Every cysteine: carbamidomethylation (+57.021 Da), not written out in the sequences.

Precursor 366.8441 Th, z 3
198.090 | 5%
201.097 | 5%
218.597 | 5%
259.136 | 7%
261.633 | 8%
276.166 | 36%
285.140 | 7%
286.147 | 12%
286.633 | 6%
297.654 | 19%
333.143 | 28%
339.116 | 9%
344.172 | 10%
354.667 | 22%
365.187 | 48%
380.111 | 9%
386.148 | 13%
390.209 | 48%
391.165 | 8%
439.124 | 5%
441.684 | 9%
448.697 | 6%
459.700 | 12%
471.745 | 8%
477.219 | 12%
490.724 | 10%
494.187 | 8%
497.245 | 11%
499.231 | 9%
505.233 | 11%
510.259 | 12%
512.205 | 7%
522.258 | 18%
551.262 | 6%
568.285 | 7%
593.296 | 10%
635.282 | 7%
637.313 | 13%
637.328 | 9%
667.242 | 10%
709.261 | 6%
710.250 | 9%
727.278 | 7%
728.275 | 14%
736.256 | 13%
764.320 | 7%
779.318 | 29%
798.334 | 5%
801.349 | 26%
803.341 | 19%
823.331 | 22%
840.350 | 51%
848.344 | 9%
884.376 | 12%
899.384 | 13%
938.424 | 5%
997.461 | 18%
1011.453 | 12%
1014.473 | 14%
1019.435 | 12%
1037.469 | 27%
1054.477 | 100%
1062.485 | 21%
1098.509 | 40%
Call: TLLDIDNTR and a potassium ion in place of a proton (+37.956 Da), position not fixed by the fragments, probable
Source protein: Keratin, type I cytoskeletal 9 (KRT9, P35527)
Position in protein: 225-233
Species: Homo sapiens
Neutral mass: 1097.510 Da
Peak labels: 390.21: y3+ | 1098.51: precursor+ | 276.17: y2+ | 997.46: y8+ | 386.15: y6++ | 884.38: y7+ | 505.23: y4+ | 490.72: y8-NH3++ | 499.23: y8++ | 259.14: y2-NH3+

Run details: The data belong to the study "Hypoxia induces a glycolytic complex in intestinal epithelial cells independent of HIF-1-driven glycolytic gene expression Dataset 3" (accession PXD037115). The sample analysed here came from Homo sapiens. The study asks how hypoxia promotes glycolysis beyond HIF-1-driven transcription of glycolytic enzymes. Rate-limiting glycolytic enzymes were immunoprecipitated from Caco-2 intestinal epithelial cells kept in normoxia or hypoxia (1% O2), and their interactomes were analysed by mass spectrometry. Caco-2 lysates (1 mg protein) co-immunoprecipitated with Protein A agarose, on-bead digestion, C18 stagetip desalting; Evosep One, 8 cm C18 column, 33 samples/day gradient; Bruker timsTOF Pro, positive mode, PASEF. Sample conditions: strain: Caco-2; material: cells. The protease used was trypsin. Peaks come from MaxQuant's processed lists, in which most multiply charged fragments are given as 1+.